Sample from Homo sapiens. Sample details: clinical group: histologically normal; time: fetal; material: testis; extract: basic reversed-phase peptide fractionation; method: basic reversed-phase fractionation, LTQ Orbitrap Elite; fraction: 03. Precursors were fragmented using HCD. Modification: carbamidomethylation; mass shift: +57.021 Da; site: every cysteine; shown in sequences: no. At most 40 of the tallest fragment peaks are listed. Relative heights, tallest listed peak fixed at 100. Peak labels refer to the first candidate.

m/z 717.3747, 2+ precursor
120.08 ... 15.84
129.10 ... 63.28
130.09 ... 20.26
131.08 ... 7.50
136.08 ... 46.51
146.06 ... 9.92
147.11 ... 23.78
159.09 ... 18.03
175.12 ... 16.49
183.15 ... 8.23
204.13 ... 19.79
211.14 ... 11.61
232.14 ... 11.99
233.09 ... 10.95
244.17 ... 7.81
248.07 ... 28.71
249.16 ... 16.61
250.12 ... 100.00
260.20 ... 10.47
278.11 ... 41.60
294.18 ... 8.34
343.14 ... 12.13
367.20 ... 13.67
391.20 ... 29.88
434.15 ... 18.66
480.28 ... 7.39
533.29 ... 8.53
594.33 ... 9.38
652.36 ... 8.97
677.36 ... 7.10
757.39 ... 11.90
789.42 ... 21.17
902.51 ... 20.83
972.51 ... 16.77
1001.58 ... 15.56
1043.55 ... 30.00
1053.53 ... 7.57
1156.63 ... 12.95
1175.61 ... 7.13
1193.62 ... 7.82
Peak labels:
129.10,y1-H2O+
130.09,y1-NH3+
136.08,imm(Y)
147.11,y1+
204.13,y2+
250.12,a2+
278.11,b2+
367.20,y3+
391.20,b3+
480.28,y4+
594.33,y5+
677.36,b6+
757.39,y6+
972.51,y8+
1043.55,y9+
1156.63,y10+
Putative peptide: NYIASKYNLYGK
Match confidence: 99%
Formula: C67H100N16O19 | Calculated monoisotopic mass: 1432.7351 Da | Mass error: -0.2 ppm | Residues whose order the peaks leave open: N1-Y2, S5-K6